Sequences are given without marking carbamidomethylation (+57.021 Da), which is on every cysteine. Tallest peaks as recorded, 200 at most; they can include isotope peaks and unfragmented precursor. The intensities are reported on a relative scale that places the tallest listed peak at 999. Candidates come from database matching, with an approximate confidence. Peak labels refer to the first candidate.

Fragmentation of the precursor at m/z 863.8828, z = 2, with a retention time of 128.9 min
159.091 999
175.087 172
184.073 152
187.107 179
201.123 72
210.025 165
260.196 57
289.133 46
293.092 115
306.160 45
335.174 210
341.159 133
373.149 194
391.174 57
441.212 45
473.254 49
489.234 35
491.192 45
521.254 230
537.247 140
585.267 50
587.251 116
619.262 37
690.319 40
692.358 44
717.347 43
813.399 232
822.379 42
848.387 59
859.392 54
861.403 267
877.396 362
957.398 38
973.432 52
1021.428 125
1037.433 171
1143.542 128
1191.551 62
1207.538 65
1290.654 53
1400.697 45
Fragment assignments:
537.247 y4
877.396 y7 +PGW
1037.433 y8 +C
1207.538 y10 +GL
373.149 b3 +GEW
690.319 b6 +FGL
813.399 y7-CH4SO
973.432 y8-CH4SO
1143.542 y10-CH4SO
341.159 PGW internal
391.174 WFG internal
159.091 immonium W
Proposed sequence: GEWFGLCPGWWGM(+15.99)K (prob. 50%); GEWFGLCP(+15.99)GWWGMK (prob. 20%); GEWFGLCPGWW(+15.99)GMK (prob. 10%); GEWFGLCPGW(+15.99)WGMK (prob. 10%)
Observed mass: 1725.751 Da

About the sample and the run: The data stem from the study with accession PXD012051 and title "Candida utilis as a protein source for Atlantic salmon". The origin of the sample is Salmo salar. The sample: material: blood plasma. Digestion of the proteins employed trypsin. Mass spectrometer: Q Exactive.